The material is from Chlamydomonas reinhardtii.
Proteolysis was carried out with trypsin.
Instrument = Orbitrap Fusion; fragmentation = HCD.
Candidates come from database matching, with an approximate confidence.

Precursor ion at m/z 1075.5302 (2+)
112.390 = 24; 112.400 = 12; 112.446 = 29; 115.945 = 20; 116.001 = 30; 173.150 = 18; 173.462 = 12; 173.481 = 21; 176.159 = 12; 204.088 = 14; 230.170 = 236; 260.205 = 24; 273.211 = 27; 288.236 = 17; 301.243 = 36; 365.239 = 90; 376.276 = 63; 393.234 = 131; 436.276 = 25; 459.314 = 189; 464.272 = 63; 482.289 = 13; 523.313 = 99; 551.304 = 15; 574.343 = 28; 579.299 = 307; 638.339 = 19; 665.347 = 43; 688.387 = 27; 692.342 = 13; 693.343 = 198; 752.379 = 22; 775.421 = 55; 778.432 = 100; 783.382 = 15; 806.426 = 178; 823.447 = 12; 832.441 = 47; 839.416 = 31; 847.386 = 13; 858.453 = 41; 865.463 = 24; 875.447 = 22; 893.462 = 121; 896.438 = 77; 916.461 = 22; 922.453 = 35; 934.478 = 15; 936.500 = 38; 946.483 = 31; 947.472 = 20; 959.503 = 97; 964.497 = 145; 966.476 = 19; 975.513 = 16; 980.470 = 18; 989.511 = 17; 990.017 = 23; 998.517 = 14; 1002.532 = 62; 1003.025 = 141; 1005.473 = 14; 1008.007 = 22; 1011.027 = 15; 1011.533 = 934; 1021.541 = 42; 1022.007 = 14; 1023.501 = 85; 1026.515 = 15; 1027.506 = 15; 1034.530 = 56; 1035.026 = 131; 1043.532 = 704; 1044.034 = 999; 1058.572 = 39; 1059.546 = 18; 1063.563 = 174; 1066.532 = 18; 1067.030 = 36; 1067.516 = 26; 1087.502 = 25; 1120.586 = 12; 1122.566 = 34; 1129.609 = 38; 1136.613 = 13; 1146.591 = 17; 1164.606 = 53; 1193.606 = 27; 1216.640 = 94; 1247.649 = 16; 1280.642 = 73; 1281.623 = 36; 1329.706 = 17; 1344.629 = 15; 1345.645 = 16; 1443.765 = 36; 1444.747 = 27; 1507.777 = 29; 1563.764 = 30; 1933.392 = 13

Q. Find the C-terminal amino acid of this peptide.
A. Lysine (K).

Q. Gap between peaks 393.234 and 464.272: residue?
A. The two peaks differ by 71.038; this matches alanine (A), residue mass 71.037.

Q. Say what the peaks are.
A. y1 at 376.276; y2 at 523.313; y3 at 638.339; y4 at 752.379; y5 at 839.416; y7 at 1087.502; y10 at 1344.629; b1 at 393.234; b2 at 464.272; b3 at 579.299; b4 at 693.343; b5 at 806.426; b6 at 893.462; b7 at 964.497; b8 at 1063.563; b9 at 1164.606; y2-CH4SO at 459.314; y3-CH4SO at 574.343; y4-CH4SO at 688.387; y5-CH4SO at 775.421; y6-CH4SO at 922.453; y7-CH4SO at 1023.501; y8-CH4SO at 1122.566; y9-CH4SO at 1193.606; y10-CH4SO at 1280.642; b6-H2O at 875.447; b7-H2O at 946.483; b7-NH3 at 947.472; b9-H2O at 1146.591; b10-CH4SO at 1247.649; a1 at 365.239; a2 at 436.276; a3 at 551.304; a4 at 665.347; a5 at 778.432; a6 at 865.463; a7 at 936.500; a9 at 1136.613; parent-CH4SO++ at 1043.532; parent-H2O++ at 1066.532; cleaved tag at 230.170; parent-CH4SO++ 13C at 1044.034; parent-H2O++ 13C at 1067.030

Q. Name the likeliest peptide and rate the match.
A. (+229.16)-YADNISAVTM(+15.99)SNDM(+15.99)K(+229.16)
Assignment confidence: 99%

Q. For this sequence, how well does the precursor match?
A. Against the calculated m/z of 1075.5291, the error is +1.0 ppm.

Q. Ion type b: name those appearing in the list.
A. b1, b2, b3, b4, b5, b6, b7, b8 and b9.